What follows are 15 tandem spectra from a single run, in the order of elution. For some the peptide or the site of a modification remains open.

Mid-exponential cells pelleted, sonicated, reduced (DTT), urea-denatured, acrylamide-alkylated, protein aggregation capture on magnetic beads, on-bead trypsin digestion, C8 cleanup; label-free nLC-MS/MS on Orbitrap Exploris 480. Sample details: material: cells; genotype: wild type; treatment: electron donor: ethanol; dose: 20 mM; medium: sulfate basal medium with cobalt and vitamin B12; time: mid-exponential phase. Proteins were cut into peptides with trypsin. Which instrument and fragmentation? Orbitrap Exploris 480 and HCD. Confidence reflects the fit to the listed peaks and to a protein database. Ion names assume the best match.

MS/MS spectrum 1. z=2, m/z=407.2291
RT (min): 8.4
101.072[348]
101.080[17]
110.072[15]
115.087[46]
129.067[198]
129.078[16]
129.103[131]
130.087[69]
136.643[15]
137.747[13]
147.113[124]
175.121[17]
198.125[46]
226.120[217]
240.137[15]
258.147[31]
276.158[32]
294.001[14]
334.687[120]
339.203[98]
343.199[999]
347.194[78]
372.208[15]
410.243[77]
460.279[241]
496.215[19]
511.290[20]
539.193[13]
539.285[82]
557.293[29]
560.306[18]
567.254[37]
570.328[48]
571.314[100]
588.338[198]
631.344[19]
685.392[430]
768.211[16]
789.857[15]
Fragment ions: {"147.11": "y1 +K", "276.16": "y2 +E", "347.19": "y3 +A", "460.28": "y4 +L", "588.34": "y5 +Q", "685.39": "y6 +P", "343.20": "y6^2", "129.07": "b2 +GA", "226.12": "b3 +P", "129.10": "y1-H2O", "130.09": "y1-NH3", "258.15": "y2-H2O", "570.33": "y5-H2O", "571.31": "y5-NH3", "334.69": "y6-NH3^2", "101.07": "a2", "198.13": "a3", "339.20": "internal-PQL", "410.24": "internal-APQL", "539.29": "internal-PQLAE"}
Candidate peptides: {"GAPQLAEK": "confident, 99%"}
Calculated monoisotopic mass: 812.4392 Da
Matched intensity: 91%
Bonds covered: 6 of 7
Measured neutral mass: 812.444 Da

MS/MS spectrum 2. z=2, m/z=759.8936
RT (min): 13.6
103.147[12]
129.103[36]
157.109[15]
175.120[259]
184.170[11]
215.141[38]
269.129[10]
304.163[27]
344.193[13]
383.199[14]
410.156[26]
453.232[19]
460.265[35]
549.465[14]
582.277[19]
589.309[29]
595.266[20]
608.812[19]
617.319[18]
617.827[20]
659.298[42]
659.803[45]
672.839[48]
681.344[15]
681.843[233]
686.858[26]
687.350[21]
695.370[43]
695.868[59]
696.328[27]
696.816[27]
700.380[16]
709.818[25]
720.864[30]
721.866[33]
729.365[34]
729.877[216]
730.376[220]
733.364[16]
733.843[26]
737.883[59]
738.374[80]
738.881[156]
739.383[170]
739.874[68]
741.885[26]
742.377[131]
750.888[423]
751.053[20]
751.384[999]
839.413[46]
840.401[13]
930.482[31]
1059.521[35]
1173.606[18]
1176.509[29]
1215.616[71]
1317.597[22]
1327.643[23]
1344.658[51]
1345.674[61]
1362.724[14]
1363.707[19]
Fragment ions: {"175.12": "y1 +R", "304.16": "y2 +E", "460.27": "y3 +R", "589.31": "y4 +E", "695.37": "y11^2", "930.48": "b8", "1059.52": "b9 +E", "1215.62": "b10 +R", "1344.66": "b11 +E", "672.84": "b11^2", "157.11": "y1-H2O", "686.86": "y11-NH3^2", "383.20": "b4-H2O", "1327.64": "b11-NH3", "215.14": "a2", "750.89": "precursor-H2O^2", "751.38": "precursor-NH3^2", "695.87": "y11^2+i"}
Candidate peptides: {"EIGTMLREERER": "fairly confident, 90%"}
Calculated monoisotopic mass: 1517.7620 Da
Matched intensity: 50%
Bonds covered: 5 of 11
Measured neutral mass: 1517.773 Da

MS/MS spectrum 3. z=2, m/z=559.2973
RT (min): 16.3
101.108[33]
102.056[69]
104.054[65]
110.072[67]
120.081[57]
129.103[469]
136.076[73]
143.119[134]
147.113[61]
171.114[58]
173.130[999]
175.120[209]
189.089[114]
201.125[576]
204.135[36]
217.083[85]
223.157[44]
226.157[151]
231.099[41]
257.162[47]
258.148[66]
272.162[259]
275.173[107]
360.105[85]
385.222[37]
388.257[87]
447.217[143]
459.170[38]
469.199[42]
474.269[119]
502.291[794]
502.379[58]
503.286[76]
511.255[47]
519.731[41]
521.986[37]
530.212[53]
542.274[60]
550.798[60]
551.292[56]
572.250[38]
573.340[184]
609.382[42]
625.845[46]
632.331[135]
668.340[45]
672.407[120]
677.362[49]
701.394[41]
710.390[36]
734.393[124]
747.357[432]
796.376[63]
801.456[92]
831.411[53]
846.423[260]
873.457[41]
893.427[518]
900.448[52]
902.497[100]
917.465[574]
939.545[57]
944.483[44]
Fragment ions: {"147.11": "y1 +K", "275.17": "y2 +Q", "388.26": "y3 +I", "503.29": "y4 +D", "632.33": "y5 +E", "747.36": "y6 +D", "846.42": "y7 +V", "917.47": "y8 +A", "201.13": "b2 +SL", "272.16": "b3 +A", "129.10": "y1-H2O", "257.16": "y2-H2O", "258.15": "y2-NH3", "173.13": "a2", "143.12": "internal-AV-CO", "171.11": "internal-AV", "360.11": "internal-DED", "101.11": "Imm-K", "102.06": "Imm-E"}
Candidate peptides: {"SLAVDEDIQK": "fairly confident, 90%"}
Calculated monoisotopic mass: 1116.5663 Da
Matched intensity: 51%
Bonds covered: 8 of 9
Measured neutral mass: 1116.580 Da
Probable co-eluting peptide: SETEVVAIDR/2 at m/z 559.79, with y1 175.12, b2 217.08, y4 474.27, y5 573.34, y6 672.41, y7 801.46, y8 902.50

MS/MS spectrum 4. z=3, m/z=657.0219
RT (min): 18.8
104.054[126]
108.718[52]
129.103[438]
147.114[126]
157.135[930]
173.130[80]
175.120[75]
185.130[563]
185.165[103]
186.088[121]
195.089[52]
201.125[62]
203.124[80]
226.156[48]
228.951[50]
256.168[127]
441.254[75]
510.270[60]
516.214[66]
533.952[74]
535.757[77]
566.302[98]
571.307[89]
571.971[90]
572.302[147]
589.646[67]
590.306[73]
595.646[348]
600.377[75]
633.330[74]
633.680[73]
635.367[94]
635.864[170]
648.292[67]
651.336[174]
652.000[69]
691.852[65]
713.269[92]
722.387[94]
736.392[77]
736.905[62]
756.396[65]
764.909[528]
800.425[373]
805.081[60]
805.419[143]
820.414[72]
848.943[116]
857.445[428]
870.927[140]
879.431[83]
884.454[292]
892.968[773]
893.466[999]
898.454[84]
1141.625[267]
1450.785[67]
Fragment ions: {"147.11": "y1 +K", "1141.63": "y10", "635.37": "y11^2 +K", "736.39": "y13^2 +SD", "764.91": "y14^2 +G", "800.43": "y15^2 +A", "857.45": "y16^2 +N", "571.97": "y16^3", "892.97": "y17^2 +A", "595.65": "y17^3", "185.13": "b2 +AI", "256.17": "b3 +A", "441.25": "b5 +NA", "129.10": "y1-H2O", "756.40": "y14-NH3^2", "848.94": "y16-NH3^2", "884.45": "y17-NH3^2", "157.14": "a2", "651.34": "precursor-NH3^3", "186.09": "internal-AN", "226.16": "internal-KP", "572.30": "y16^3+i", "893.47": "y17^2+i"}
Candidate peptides: {"AIANAGSDKPEAIRDALEK": "fairly confident, 90%"}
Calculated monoisotopic mass: 1968.0276 Da
Matched intensity: 72%
Bonds covered: 8 of 18
Measured neutral mass: 1968.044 Da

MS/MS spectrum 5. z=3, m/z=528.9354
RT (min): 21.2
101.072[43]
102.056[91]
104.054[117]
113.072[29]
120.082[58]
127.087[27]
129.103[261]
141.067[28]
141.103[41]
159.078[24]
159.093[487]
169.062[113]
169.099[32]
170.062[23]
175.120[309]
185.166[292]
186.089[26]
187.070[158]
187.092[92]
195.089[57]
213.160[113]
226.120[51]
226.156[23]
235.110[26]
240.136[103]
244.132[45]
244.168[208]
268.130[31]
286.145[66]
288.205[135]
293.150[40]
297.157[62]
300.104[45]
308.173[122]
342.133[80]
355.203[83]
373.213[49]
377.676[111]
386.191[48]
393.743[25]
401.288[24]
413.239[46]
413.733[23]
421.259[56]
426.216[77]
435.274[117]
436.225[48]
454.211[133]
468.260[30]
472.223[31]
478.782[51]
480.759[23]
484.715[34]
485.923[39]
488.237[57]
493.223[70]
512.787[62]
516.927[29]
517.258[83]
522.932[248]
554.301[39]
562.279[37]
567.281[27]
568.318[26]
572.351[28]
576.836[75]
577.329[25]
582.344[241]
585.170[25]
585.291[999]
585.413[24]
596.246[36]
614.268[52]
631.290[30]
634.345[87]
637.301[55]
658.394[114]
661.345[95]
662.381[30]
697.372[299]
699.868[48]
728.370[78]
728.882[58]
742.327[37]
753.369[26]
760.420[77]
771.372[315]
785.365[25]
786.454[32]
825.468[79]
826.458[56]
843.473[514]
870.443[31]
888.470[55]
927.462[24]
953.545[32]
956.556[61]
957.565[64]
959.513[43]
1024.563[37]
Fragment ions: {"175.12": "y1 +R", "288.21": "y2 +L", "435.27": "y3 +F", "582.34": "y4 +F", "697.37": "y5 +D", "825.47": "y6 +K", "413.24": "y6^2", "1024.56": "y8 +AQ", "512.79": "y8^2", "576.84": "y9^2 +K", "634.35": "y10^2 +D", "699.87": "y11^2 +M", "485.92": "y12^3 +G", "187.07": "b2 +EG", "468.26": "y7-H2O^2", "568.32": "y9-NH3^2", "169.06": "b2-H2O", "300.10": "b3-H2O", "614.27": "b6-H2O", "742.33": "b7-H2O", "493.22": "b9-H2O^2", "102.06": "a1", "159.08": "a2", "522.93": "precursor-H2O^3", "101.07": "Imm-Q", "104.05": "Imm-M", "120.08": "Imm-F"}
Candidate peptides: {"EGMDKAQKDFFLR": "confident, 99%"}
Calculated monoisotopic mass: 1583.7766 Da
Matched intensity: 30%
Bonds covered: 11 of 12
Measured neutral mass: 1583.784 Da
Probable co-eluting peptide: EGVWPDEPK/2 at m/z 528.76, with y2 244.17, y3 373.21, b4 472.22, y4 488.24, y5 585.29, y6 771.37, y7 870.44, y8 927.46

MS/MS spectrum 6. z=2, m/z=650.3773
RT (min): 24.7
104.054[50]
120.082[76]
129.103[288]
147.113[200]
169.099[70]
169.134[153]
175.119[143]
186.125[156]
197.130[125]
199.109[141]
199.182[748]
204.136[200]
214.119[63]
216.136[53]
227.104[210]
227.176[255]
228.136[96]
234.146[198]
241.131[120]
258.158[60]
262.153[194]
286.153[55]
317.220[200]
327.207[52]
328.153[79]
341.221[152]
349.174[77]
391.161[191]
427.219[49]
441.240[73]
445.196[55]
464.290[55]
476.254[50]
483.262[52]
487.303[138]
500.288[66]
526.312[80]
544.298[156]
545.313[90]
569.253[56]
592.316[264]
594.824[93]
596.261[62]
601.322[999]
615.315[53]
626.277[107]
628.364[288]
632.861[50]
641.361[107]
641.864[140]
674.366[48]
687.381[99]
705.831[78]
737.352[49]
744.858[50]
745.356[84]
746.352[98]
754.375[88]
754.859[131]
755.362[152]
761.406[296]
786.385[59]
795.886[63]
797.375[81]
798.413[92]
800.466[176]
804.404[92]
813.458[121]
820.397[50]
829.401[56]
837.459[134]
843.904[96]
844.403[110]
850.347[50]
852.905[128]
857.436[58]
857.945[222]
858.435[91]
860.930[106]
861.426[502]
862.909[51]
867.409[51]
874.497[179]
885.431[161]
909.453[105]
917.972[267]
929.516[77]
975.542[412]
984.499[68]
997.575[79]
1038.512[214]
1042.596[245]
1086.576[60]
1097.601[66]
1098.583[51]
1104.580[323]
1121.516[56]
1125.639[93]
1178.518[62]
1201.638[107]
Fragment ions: {"175.12": "y1 +R", "487.30": "y5", "687.38": "y7 +AE", "800.47": "y8 +L", "929.52": "y9 +E", "1042.60": "y10 +L", "258.16": "b2 +TR", "500.29": "b4 +LE", "813.46": "b7 +LAE", "997.58": "b9 +AL", "1125.64": "b11 +GA", "286.15": "y3-NH3", "241.13": "b2-NH3", "483.26": "b4-NH3", "641.36": "precursor-H2O^2", "641.86": "precursor-NH3^2"}
Candidate peptides: {"TRLELAEALGAR": "fairly confident, 90%"}
Calculated monoisotopic mass: 1298.7306 Da
Matched intensity: 13%
Bonds covered: 7 of 11
Measured neutral mass: 1298.740 Da

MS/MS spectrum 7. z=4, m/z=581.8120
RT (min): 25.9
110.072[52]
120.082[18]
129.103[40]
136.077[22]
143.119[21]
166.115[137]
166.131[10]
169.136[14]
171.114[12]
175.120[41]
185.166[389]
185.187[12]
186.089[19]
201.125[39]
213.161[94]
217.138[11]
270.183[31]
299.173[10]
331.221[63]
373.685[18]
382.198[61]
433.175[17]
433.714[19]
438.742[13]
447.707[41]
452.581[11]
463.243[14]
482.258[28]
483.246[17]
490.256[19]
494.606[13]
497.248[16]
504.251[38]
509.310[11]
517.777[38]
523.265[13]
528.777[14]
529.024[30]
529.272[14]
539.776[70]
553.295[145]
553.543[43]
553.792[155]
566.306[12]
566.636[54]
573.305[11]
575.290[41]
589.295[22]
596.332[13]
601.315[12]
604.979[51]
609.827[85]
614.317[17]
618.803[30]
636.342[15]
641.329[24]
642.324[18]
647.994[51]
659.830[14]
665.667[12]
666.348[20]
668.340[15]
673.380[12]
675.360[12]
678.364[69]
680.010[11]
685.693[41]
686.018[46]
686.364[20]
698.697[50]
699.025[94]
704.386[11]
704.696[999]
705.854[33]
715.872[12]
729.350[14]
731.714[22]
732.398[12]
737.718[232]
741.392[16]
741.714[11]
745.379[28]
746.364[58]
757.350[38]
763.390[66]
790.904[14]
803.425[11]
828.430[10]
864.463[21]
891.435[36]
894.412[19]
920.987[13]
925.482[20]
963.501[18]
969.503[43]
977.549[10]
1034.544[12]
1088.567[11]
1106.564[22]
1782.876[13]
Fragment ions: {"175.12": "y1 +R", "331.22": "y2 +R", "166.12": "y2^2", "763.39": "y6", "382.20": "y6^2", "438.74": "y7^2 +L", "963.50": "y8 +S", "482.26": "y8^2", "1034.54": "y9 +A", "517.78": "y9^2", "553.30": "y10^2 +A", "678.36": "y12^2 +HL", "452.58": "y12^3", "566.64": "y15^3 +RAD", "604.98": "y16^3 +D", "647.99": "y17^3 +E", "685.69": "y18^3 +L", "704.70": "y19^3 +G", "528.78": "y19^4", "737.72": "y20^3 +V", "553.54": "y20^4", "213.16": "b2 +LV", "270.18": "b3 +G", "969.50": "b9", "1106.56": "b10 +H", "553.79": "b10^2", "745.38": "y6-H2O", "746.36": "y6-NH3", "373.69": "y6-NH3^2", "1088.57": "b10-H2O", "715.87": "b14-H2O^2", "185.17": "a2", "143.12": "internal-GL-CO", "171.11": "internal-GL", "201.13": "internal-SL", "433.18": "internal-PYGD", "110.07": "Imm-H", "136.08": "Imm-Y", "529.02": "y19^4+i", "529.27": "y19^4+2i"}
Candidate peptides: {"LVGLEDRADHLAASLPYGDRR": "confident, 99%"}
Calculated monoisotopic mass: 2323.2033 Da
Matched intensity: 71%
Bonds covered: 15 of 20
Measured neutral mass: 2323.219 Da

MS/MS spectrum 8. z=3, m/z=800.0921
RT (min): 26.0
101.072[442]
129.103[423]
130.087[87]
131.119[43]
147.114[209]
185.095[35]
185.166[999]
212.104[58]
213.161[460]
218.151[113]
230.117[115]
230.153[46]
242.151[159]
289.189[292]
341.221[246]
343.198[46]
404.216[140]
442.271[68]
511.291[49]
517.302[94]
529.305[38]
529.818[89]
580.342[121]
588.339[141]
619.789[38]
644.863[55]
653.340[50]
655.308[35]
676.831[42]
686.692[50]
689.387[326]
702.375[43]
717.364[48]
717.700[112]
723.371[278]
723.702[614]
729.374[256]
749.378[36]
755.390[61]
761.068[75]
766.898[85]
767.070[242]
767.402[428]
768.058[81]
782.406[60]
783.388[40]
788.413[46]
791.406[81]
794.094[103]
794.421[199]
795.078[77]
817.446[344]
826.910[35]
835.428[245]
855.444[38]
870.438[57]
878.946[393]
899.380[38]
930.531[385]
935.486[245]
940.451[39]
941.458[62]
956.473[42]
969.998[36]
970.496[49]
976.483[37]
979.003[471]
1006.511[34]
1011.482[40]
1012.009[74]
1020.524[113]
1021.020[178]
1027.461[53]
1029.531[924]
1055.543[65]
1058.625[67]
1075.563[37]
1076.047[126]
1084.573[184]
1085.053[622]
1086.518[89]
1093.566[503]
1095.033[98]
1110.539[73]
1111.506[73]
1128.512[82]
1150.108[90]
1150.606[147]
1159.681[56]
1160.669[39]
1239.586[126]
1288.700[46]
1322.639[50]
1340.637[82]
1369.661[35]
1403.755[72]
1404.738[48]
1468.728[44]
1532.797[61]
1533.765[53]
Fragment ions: {"147.11": "y1 +K", "218.15": "y2 +A", "289.19": "y3 +A", "404.22": "y4 +D", "517.30": "y5 +L", "588.34": "y6 +A", "689.39": "y7 +T", "817.45": "y8 +Q", "930.53": "y9 +L", "1058.63": "y10 +K", "529.82": "y10^2", "1159.68": "y11 +T", "580.34": "y11^2", "644.86": "y12^2 +E", "1403.76": "y13 +D", "702.38": "y13^2", "1532.80": "y14 +E", "766.90": "y14^2", "835.43": "y15^2 +H", "878.95": "y16^2 +S", "935.49": "y17^2 +L", "979.00": "y18^2 +S", "1029.53": "y19^2 +T", "686.69": "y19^3", "1093.57": "y20^2 +Q", "729.37": "y20^3", "1150.11": "y21^2 +L", "767.07": "y21^3", "213.16": "b2 +VL", "341.22": "b3 +Q", "442.27": "b4 +T", "529.31": "b5 +S", "1110.54": "b10", "1239.59": "b11 +E", "1340.64": "b12 +T", "1468.73": "b13 +K", "791.41": "b14^2 +L", "855.44": "b15^2 +Q", "1055.54": "b19^2", "129.10": "y1-H2O", "130.09": "y1-NH3", "826.91": "y15-NH3^2", "870.44": "y16-NH3^2", "970.00": "y18-H2O^2", "970.50": "y18-NH3^2", "1020.52": "y19-H2O^2", "1021.02": "y19-NH3^2", "1085.05": "y20-NH3^2", "511.29": "b5-H2O", "1322.64": "b12-H2O", "782.41": "b14-H2O^2", "185.17": "a2", "794.09": "precursor-H2O^3", "794.42": "precursor-NH3^3", "212.10": "internal-QT-H2O", "230.12": "internal-QT", "230.15": "internal-TK", "242.15": "internal-LQ", "343.20": "internal-LQT", "101.07": "Imm-Q", "767.40": "y21^3+i", "1150.61": "y21^2+i"}
Candidate peptides: {"VLQTSLSHEDETKLQTALDAAK": "confident, 99%"}
Calculated monoisotopic mass: 2397.2387 Da
Matched intensity: 80%
Bonds covered: 21 of 21
Measured neutral mass: 2397.254 Da

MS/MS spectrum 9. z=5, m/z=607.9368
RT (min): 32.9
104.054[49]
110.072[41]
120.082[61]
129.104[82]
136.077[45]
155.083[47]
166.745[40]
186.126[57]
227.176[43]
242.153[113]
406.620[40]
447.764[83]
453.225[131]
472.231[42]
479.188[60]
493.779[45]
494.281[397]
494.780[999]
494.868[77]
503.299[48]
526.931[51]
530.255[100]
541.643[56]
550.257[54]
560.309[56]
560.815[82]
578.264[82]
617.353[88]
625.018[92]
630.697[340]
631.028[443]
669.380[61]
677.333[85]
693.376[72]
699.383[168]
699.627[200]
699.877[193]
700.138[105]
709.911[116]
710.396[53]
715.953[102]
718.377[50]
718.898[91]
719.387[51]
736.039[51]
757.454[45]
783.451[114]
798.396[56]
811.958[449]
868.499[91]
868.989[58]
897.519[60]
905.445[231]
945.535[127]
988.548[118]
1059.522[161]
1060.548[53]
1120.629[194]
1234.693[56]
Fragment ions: {"757.45": "y6", "447.76": "y7^2 +H", "1120.63": "y9 +PE", "560.82": "y9^2", "617.35": "y10^2 +L", "709.91": "y12^2 +GK", "783.45": "y13^2 +F", "811.96": "y14^2 +G", "541.64": "y14^3", "868.50": "y15^2 +I", "945.54": "y17^2 +PG", "630.70": "y17^3", "242.15": "b3 +AGL", "479.19": "internal-PEDH", "578.26": "internal-PEDHV", "677.33": "internal-PEDHVV", "110.07": "Imm-H", "120.08": "Imm-F", "631.03": "y17^3+i"}
Candidate peptides: {"AGLPEDHVVLDPGIGFGKLPEHNLEILR": "fairly confident, 90%"}
Calculated monoisotopic mass: 3034.6240 Da
Matched intensity: 37%
Bonds covered: 10 of 27
Measured neutral mass: 3034.648 Da

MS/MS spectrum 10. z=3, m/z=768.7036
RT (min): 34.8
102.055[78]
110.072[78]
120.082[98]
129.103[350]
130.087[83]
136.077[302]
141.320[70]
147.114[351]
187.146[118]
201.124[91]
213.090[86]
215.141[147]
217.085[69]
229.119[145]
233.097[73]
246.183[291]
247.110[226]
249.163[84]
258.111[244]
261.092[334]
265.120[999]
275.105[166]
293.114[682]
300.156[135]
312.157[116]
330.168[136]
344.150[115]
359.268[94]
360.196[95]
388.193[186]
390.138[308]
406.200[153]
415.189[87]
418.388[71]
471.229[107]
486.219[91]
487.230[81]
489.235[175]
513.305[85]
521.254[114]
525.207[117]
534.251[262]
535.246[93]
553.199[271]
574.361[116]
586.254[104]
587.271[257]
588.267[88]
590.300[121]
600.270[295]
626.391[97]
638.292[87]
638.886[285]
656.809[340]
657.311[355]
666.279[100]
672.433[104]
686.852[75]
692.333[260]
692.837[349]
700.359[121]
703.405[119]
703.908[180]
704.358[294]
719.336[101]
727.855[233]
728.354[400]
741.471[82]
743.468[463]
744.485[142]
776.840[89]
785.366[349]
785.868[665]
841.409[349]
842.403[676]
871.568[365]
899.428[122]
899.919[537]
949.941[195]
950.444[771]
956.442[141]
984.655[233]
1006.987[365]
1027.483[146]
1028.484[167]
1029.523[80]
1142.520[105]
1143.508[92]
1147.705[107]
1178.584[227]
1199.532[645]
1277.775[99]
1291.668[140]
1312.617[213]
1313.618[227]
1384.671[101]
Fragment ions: {"534.25": "y4", "704.36": "y6 +GI", "841.41": "y7 +H", "956.44": "y8 +D", "1027.48": "y9 +A", "1142.52": "y10 +D", "1199.53": "y11 +G", "600.27": "y11^2", "1312.62": "y12 +I", "656.81": "y12^2", "692.33": "y13^2 +A", "727.86": "y14^2 +A", "785.37": "y15^2 +D", "899.43": "y17^2 +DL", "949.94": "y18^2 +T", "293.11": "b2 +EY", "406.20": "b3 +L", "719.34": "y14-NH3^2", "776.84": "y15-NH3^2", "275.11": "b2-H2O", "388.19": "b3-H2O", "489.24": "b4-H2O", "102.06": "a1", "265.12": "a2", "258.11": "internal-DAA", "300.16": "internal-LDA", "312.16": "internal-LTD-H2O", "330.17": "internal-LTD", "344.15": "internal-DLD", "415.19": "internal-DLDA", "110.07": "Imm-H", "136.08": "Imm-Y", "657.31": "y12^2+i", "692.84": "y13^2+i", "728.35": "y14^2+i", "1028.48": "y9+i", "1313.62": "y12+i"}
Candidate peptides: {"EYLTDLDAAIGDADHGINMNR": "fairly confident, 90%"}
Calculated monoisotopic mass: 2303.0488 Da
Matched intensity: 45%
Bonds covered: 14 of 20
Measured neutral mass: 2303.089 Da
Probable co-eluting peptide: MEEYLKAALEIVK/2 at m/z 768.93, with y1 147.11, y2 246.18, b2 261.09, y3 359.27, b3 390.14, b4 553.20, y6 672.43, y7 743.47, y8 871.57, y9 984.66, b10 1178.58, b11 1291.67

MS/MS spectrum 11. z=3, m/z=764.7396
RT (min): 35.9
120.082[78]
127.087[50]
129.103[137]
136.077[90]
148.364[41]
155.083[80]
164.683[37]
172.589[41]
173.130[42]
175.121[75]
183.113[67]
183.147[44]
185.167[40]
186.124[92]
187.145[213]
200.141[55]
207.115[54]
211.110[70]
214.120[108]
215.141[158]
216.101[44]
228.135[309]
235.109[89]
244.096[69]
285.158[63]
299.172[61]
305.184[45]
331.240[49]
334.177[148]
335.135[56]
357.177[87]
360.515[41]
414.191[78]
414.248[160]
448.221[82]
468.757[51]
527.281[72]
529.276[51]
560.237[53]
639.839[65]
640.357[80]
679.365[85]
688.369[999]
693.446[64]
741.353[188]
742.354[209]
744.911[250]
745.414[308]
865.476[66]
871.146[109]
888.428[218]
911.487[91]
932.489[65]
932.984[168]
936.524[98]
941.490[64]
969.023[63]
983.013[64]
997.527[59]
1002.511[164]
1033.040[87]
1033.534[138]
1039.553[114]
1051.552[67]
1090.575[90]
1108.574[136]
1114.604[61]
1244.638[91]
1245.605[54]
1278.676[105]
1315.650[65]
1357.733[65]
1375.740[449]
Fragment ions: {"305.18": "y3 +GTK", "693.45": "y6 +KIF", "865.48": "y8 +GD", "936.52": "y9 +A", "468.76": "y9^2", "1051.55": "y10 +D", "1108.57": "y11 +G", "1278.68": "y13 +GL", "639.84": "y13^2", "1375.74": "y14 +P", "688.37": "y14^2", "744.91": "y15^2 +L", "911.49": "y18^2 +GYI", "1033.04": "y20^2 +EN", "228.14": "b2 +LN", "357.18": "b3 +E", "129.10": "y1-H2O", "1033.53": "y10-H2O", "1090.58": "y11-H2O", "1357.73": "y14-H2O", "679.37": "y14-H2O^2", "211.11": "b2-NH3", "200.14": "a2", "127.09": "internal-PG-CO", "155.08": "internal-PG", "216.10": "internal-NE-CO", "244.10": "internal-NE", "334.18": "internal-GYI", "335.14": "internal-NGY", "448.22": "internal-NGYI", "120.08": "Imm-F", "136.08": "Imm-Y", "745.41": "y15^2+i"}
Candidate peptides: {"LNENGYILPGLGDAGDKIFGTK": "confident, 99%"}
Calculated monoisotopic mass: 2291.1798 Da
Matched intensity: 56%
Bonds covered: 12 of 21
Measured neutral mass: 2291.197 Da
Probable co-eluting peptide: NVAELLFPDDPAAR/2 at m/z 764.40, with y1 175.12, b2 214.12, b3 285.16, y4 414.25, y5 529.28, y7 741.35, y8 888.43

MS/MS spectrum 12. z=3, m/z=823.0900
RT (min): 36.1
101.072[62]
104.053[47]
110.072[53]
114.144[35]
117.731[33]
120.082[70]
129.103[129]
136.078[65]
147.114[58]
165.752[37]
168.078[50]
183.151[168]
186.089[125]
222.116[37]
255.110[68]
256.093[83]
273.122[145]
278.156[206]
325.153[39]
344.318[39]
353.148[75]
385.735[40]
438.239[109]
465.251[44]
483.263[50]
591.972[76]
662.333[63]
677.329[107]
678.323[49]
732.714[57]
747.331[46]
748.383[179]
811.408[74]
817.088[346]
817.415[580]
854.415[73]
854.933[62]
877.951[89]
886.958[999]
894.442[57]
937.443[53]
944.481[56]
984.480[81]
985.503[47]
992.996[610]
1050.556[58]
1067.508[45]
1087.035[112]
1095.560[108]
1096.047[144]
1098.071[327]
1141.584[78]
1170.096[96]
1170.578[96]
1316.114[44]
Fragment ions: {"147.11": "y1 +K", "278.16": "y2 +M", "886.96": "y16^2", "944.48": "y17^2 +D", "993.00": "y18^2 +P", "1098.07": "y20^2 +PI", "1141.58": "y21^2 +S", "1170.10": "y22^2 +G", "186.09": "b2 +QG", "273.12": "b3 +S", "483.26": "b5 +PI", "1095.56": "b21^2", "129.10": "y1-H2O", "877.95": "y16-H2O^2", "984.48": "y18-NH3^2", "168.08": "b2-H2O", "255.11": "b3-H2O", "256.09": "b3-NH3", "353.15": "b4-NH3", "465.25": "b5-H2O", "677.33": "b7-H2O", "678.32": "b7-NH3", "1087.04": "b21-NH3^2", "101.07": "a1", "817.09": "precursor-H2O^3", "817.42": "precursor-NH3^3", "104.05": "Imm-M"}
Candidate peptides: {"QGSPIPDPGRLGEDLADRLSDMK": "fairly confident, 90%"}
Calculated monoisotopic mass: 2466.2173 Da
Matched intensity: 72%
Bonds covered: 8 of 22
Measured neutral mass: 2466.248 Da

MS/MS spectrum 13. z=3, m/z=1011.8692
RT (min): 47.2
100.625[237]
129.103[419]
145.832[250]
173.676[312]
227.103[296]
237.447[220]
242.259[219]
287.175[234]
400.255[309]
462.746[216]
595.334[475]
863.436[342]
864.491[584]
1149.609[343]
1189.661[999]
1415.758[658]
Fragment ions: {"864.49": "y8", "1189.66": "y11 +PEV", "595.33": "y11^2", "1415.76": "y13 +PE", "287.18": "b3 +ASK", "1149.61": "b10", "129.10": "y1-H2O", "227.10": "internal-PE"}
Candidate peptides: {"ASKIPNYFEVLLENPEPEVFDTAVLAK": "tentative, 60%"}
Measured neutral mass: 3032.586 Da

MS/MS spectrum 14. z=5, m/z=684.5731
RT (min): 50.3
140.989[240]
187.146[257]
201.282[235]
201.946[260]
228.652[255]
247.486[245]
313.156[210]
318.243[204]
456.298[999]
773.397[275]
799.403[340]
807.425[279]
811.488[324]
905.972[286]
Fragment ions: {"456.30": "y4", "228.65": "y4^2", "773.40": "y7 +DAM", "799.40": "b8"}
Candidate peptides: {"KGQDLDAAITLISDLGIEKHIDWLDAMPLAR": "tentative, 60%"}
Measured neutral mass: 3417.829 Da

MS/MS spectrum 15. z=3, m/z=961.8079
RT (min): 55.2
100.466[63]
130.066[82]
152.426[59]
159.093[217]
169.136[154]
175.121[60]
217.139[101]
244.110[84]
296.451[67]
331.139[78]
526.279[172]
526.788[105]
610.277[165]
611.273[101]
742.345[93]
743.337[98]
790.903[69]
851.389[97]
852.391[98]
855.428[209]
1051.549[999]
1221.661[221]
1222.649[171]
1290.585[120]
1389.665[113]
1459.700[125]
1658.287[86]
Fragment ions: {"175.12": "y1 +R", "742.35": "y6", "855.43": "y7 +L", "1051.55": "y9 +PV", "526.28": "y9^2", "1221.66": "y11 +GI", "610.28": "b11^2", "1290.59": "b12 +A", "1389.67": "b13 +V", "851.39": "b16-H2O^2", "217.14": "a2", "244.11": "internal-WG", "159.09": "Imm-W"}
Candidate peptides: {"MLDDMGRVTEAAVSWGIPVLAMMYAR": "fairly confident, 90%"}
Calculated monoisotopic mass: 2882.3951 Da
Matched intensity: 66%
Bonds covered: 8 of 25
Measured neutral mass: 2882.402 Da